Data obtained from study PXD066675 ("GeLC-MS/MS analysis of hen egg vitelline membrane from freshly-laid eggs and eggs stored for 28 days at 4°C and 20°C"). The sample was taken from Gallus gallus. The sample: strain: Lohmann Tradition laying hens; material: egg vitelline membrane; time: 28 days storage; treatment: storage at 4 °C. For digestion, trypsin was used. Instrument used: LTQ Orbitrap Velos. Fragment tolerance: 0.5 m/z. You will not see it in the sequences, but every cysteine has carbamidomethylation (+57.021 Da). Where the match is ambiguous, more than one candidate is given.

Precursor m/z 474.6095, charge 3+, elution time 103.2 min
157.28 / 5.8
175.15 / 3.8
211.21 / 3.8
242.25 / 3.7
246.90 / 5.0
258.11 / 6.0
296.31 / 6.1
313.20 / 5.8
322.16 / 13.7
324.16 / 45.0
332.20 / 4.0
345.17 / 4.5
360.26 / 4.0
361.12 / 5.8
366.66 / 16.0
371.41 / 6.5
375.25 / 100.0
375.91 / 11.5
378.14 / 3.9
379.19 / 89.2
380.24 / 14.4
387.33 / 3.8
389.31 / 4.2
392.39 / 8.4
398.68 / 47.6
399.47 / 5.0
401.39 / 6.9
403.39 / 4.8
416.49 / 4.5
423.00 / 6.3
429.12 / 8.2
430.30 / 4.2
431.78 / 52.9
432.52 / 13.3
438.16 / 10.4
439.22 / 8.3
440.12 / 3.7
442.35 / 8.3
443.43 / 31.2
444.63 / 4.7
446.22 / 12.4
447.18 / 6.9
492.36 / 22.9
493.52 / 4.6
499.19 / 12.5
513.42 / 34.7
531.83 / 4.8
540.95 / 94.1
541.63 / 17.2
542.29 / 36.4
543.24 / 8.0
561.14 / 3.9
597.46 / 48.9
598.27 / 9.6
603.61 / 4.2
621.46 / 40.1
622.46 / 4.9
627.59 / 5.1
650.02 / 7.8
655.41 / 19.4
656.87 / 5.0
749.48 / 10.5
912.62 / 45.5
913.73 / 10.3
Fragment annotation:
* 175.15 = y1 +R
* 322.16 = y2 +F
* 379.19 = y3 +G
* 492.36 = y4 +L
* 621.46 = y5 +E
* 749.48 = y6 +K
* 375.25 = y6^2+
* 540.95 = y9^2+ +FAI
* 597.46 = y10^2+ +L
* 398.68 = y10^3+
* 401.39 = b7^2+
* 211.21 = b2-H2O
* 324.16 = b3-H2O
* 655.41 = b6-H2O
* 392.39 = b7-H2O^2+
* 513.42 = b9-H2O^2+
* 431.78 = y7^2+ or y11^3+
* 380.24 = y3 M+1
* 493.52 = y4 M+1
* 622.46 = y5 M+1
Interpretation: EVLFAIKELGFR
Confidence: confident
Runners-up: none close
Mods: none
Precursor mass error: -0.8 ppm
Explained intensity: 63%
Backbone bonds with an ion: 8 of 11
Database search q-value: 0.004
Neutral mass: 1420.807 Da
Order not fixed by the main ion series: E1-V2, F4-I6